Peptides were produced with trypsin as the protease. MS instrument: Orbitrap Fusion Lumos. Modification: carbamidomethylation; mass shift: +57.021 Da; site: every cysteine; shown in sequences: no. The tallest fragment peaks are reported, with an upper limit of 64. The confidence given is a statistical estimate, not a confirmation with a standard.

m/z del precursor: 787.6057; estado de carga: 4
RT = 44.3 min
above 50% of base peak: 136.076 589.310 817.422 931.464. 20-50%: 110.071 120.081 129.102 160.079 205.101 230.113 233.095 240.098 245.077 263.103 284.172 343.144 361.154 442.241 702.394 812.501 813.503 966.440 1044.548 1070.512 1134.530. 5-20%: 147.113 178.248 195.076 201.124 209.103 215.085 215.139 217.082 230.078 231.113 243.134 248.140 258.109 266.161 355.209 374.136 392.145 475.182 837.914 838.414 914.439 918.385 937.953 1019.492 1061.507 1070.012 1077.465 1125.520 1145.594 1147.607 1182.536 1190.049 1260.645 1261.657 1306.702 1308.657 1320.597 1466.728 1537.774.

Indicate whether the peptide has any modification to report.
None.

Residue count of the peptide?
A total of 27 residues.

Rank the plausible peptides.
{"MTQFDEQETYAEHAGTYTLNDLFSAHK": "99%"}

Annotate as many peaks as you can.
147.11 [y1], 284.17 [y2], 355.21 [y3], 442.24 [y4], 589.31 [y5], 702.39 [y6], 817.42 [y7], 931.46 [y8], 1044.55 [y9], 1145.59 [y10], 1308.66 [y11], 1466.73 [y13], 1537.77 [y14], 837.91 [y15++], 937.95 [y17++], 1019.49 [y18++], 1070.01 [y19++], 1134.53 [y20++], 1320.60 [y23++], 233.10 [b2], 361.15 [b3], 129.10 [y1-H2O], 266.16 [y2-H2O], 914.44 [y8-NH3], 1061.51 [y19-NH3++], 1125.52 [y20-H2O++], 1190.05 [y21-NH3++], 215.09 [b2-H2O], 343.14 [b3-H2O], 205.10 [a2], 209.10 [int HA], 215.14 [int TL], 217.08 [int DE-CO], 230.08 [int ND], 230.11 [int TQ], 240.10 [int EQ-H2O], 245.08 [int DE], 258.11 [int EQ], 263.10 [int FD], 374.14 [int FDE-H2O], 392.15 [int FDE], 110.07 [Imm-H], 120.08 [Imm-F], 136.08 [Imm-Y], 838.41 [y15++ iso1], 1070.51 [y19++ iso1]

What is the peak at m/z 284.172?
For m/z 284.172, the assignment is y2: the last 2 residues (HK), charge 1+.

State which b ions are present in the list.
b2 and b3.

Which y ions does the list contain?
y1, y2, y3, y4, y5, y6, y7, y8, y9, y10, y11, y13, y14, y15, y17, y18, y19, y20 and y23.